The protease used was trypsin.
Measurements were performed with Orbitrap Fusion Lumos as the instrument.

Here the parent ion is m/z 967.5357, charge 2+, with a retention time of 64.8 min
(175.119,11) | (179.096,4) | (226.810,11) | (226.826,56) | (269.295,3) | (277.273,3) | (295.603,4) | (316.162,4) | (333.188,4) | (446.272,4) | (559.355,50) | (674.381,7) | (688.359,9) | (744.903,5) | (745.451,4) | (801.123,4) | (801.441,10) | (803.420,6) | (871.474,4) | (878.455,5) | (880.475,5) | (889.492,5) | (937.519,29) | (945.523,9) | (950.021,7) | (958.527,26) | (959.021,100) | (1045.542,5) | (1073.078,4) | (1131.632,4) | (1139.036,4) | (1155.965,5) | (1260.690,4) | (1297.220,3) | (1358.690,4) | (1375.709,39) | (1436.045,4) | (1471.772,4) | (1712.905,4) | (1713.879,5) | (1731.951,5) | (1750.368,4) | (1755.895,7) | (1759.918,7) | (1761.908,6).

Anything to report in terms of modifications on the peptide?
Yes, specifically a TMTpro tag on the N-terminus.

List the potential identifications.
(tmtpro)-SNNIRIEEDLLGTR, probability 0.99

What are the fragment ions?
| m/z | ion |
|---|---|
| 175.119 | y1 |
| 316.162 | y3-NH3 |
| 333.188 | y3 |
| 446.272 | y4 |
| 559.355 | y5 |
| 674.381 | y6 |
| 688.359 | b9++ |
| 744.903 | b10++ |
| 801.441 | b11++ |
| 803.420 | y7 |
| 871.474 | b13-H2O++ |
| 880.475 | b13++ |
| 958.527 | p-H2O++ |
| 959.021 | p-NH3++ |
| 1045.542 | y9 |
| 1131.632 | b7 |
| 1260.690 | b8 |
| 1358.690 | b9-NH3 |
| 1375.709 | b9 |
| 1471.772 | b10-NH3 |

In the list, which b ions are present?
b7, b8, b9, b10, b11 and b13.

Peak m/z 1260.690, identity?
The peak at m/z 1260.690 is b8: the first 8 residues (SNNIRIEE), charge 1+.